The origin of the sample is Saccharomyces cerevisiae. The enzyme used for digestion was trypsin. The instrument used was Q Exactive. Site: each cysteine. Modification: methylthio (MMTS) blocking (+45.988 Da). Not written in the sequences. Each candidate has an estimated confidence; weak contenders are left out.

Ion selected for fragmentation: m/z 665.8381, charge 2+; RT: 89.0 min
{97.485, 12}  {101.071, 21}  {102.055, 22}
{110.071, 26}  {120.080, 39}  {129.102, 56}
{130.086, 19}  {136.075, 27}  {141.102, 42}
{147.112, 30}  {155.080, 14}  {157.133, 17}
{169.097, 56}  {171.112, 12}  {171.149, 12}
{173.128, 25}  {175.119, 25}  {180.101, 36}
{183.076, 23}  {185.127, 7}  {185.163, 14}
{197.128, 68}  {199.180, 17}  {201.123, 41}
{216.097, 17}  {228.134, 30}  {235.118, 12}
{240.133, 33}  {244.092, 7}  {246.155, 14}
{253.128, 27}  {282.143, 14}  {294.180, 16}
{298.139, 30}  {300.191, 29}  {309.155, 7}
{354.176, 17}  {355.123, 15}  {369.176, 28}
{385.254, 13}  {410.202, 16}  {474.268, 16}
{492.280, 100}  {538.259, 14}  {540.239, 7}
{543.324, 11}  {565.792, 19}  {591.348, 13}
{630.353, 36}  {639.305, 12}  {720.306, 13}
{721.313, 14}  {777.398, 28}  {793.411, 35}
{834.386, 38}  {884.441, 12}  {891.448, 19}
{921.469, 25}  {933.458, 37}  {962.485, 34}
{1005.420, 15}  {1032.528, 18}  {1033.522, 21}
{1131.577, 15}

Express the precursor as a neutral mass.
The calculation (m/z − 1.00728) × 2 returns 1329.662 Da.

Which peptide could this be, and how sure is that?
(+42.01)-SAPAANGEVPTFK [99%]

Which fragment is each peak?
y(4)	492.28
y(1)-H2O	129.10
imm F	120.08
y(9)	962.49
internal APA	240.13
b(3)	298.14
y(1)	147.11
b(4)	369.18
b(2)-H2O	183.08
a(1)	102.06
y(10)	1033.52
y(11)^2	565.79
y(8)	891.45
y(1)-NH3	130.09
internal PAAN	354.18
y(4)-H2O	474.27
y(2)	294.18
y(5)	591.35
internal PAANGE	540.24